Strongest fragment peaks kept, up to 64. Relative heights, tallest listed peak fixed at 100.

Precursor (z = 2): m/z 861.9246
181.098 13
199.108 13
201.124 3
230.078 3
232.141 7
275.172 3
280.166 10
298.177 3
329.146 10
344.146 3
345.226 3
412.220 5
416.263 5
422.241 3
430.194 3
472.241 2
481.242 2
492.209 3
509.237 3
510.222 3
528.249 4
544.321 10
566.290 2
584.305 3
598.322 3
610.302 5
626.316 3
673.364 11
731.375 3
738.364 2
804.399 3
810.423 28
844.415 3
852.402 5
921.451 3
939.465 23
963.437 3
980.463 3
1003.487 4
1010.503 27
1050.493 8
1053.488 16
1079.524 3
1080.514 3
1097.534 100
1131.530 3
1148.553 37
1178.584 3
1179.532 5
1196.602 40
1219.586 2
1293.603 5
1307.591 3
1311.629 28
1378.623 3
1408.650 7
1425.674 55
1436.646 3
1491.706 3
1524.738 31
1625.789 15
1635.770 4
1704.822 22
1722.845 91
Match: no peptide assigned

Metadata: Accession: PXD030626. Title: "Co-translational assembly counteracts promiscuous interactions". The analysed material came from Saccharomyces cerevisiae. For digestion, trypsin was used. Measured on Orbitrap Fusion Lumos. These are deconvoluted peaks, so an ion of higher charge, the precursor included, can appear at its 1+ m/z.